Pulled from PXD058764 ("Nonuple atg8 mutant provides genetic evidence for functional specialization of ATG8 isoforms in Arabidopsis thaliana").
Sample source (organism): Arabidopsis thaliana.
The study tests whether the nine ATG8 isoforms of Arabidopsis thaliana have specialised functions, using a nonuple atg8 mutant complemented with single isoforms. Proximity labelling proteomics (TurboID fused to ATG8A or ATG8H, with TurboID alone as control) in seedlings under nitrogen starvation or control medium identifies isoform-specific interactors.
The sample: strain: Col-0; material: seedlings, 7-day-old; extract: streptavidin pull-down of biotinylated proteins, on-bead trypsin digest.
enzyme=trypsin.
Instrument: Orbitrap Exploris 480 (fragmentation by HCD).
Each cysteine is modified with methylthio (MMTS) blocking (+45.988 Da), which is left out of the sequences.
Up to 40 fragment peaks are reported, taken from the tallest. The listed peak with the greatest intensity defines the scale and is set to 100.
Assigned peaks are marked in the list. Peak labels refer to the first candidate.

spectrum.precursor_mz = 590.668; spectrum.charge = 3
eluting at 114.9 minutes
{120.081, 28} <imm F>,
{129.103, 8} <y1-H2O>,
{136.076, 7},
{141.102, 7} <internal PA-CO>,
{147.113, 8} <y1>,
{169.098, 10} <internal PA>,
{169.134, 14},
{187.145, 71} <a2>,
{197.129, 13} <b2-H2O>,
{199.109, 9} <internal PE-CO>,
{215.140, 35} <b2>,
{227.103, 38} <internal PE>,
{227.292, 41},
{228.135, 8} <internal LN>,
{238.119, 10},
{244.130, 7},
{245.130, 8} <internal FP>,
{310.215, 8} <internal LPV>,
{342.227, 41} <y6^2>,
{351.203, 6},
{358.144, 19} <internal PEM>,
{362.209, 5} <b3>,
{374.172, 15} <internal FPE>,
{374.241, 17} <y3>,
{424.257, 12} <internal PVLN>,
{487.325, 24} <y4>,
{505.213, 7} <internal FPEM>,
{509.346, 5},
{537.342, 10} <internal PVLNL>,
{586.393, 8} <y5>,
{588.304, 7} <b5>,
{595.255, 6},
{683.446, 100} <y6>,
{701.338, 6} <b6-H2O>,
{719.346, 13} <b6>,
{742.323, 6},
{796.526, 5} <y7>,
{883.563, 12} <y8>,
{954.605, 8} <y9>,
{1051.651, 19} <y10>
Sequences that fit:
- TIFPEMPASLPVLNLK (99%)
Modified residues: none; Chemical formula: C83H136N18O22S; Monoisotopic mass: 1768.9797 Da; Intensity explained: 85%; Backbone bonds with an ion: 12 of 15; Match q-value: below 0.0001; Neutral mass: 1768.982 Da; Stretches of unproven order: T1-I2, P4-E5, N14-L15